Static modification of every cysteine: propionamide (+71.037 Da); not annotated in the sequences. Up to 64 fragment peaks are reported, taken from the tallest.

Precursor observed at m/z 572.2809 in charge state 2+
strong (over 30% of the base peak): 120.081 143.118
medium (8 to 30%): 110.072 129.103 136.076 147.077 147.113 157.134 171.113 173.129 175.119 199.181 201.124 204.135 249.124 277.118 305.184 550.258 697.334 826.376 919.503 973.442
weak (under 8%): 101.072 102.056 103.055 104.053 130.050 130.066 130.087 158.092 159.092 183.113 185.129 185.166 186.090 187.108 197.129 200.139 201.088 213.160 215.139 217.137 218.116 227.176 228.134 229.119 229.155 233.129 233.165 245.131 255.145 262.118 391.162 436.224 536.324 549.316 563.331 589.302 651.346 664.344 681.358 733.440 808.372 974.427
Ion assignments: 147.113 (y1); 204.135 (y2); 305.184 (y3); 436.224 (y4); 550.258 (y5); 697.334 (y6); 826.376 (y7); 973.442 (y8); 171.113 (b2); 129.103 (y1-H2O); 130.087 (y1-NH3); 187.108 (y2-NH3); 808.372 (y7-H2O); 143.118 (a2); 249.124 (internal FE-CO); 262.118 (internal FN); 277.118 (internal FE); 391.162 (internal EFN); 102.056 (imm(E)); 104.053 (imm(M)); 120.081 (imm(F))
ID: GLFEFNMTGK [almost certain]
Mods: none | Monoisotopic mass: 1142.5430 Da | Mass error: +3.7 ppm | Matched intensity: 55% | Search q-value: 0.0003 | Observed mass: 1142.547 Da | Order not shown by the fragments: G1-L2

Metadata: The sample was digested using trypsin. Mass spectrometer used: Q Exactive.